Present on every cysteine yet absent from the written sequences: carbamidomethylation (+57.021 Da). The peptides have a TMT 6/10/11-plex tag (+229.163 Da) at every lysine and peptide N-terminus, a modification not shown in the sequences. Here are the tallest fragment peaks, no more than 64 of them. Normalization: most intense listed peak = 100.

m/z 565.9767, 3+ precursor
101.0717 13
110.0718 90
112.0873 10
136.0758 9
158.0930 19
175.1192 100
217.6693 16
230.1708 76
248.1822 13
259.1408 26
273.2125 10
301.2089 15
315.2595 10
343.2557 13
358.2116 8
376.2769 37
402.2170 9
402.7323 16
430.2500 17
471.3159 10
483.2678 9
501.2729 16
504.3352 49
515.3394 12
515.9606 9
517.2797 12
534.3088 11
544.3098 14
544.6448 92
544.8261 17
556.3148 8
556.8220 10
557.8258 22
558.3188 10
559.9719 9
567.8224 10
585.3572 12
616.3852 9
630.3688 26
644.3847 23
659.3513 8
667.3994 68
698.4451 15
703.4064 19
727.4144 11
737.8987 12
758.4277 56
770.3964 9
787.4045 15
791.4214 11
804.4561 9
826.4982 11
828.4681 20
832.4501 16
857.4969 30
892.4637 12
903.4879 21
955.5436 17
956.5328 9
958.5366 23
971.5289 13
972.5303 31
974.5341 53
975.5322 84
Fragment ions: 376.2769 = y1, 504.3352 = y2, 667.3994 = y3, 804.4561 = y4, 402.7323 = y4^2+, 301.2089 = b1, 515.3394 = b3, 644.3847 = b4, 791.4214 = b5, 892.4637 = b6, 828.4681 = b6-CH4SO, 273.2125 = a1, 616.3852 = a4, 544.6448 = p-CH4SO^3+, 559.9719 = p-H2O^3+, 101.0717 = imm(Q), 110.0718 = imm(H), 136.0758 = imm(Y), 230.1708 = tag ion
Peptide: ATIEM[+15.9949]THYQK
Reliability: 99%
Calculated monoisotopic mass: 1694.9067 Da; Error: +0.9 ppm; Share of listed intensity explained: 40%; Backbone bonds with an ion: 8 of 9; Precursor neutral mass: 1694.908 Da
Likely also present: AESLQVTR (2+, m/z 566.83): 175.1192 = y1, 430.2500 = b2, 517.2797 = b3, 630.3688 = b4, 703.4064 = y6, 758.4277 = b5, 832.4501 = y7, 857.4969 = b6, 958.5366 = b7

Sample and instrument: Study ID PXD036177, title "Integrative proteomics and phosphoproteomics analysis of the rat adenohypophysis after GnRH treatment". The sample was taken from Rattus norvegicus. Sample details: material: adenohypophysis; multiplexed conditions: negative control and GnRH (gonadorelin) treated. Digest: trypsin. Instrument: Q Exactive HF; fragmentation: HCD.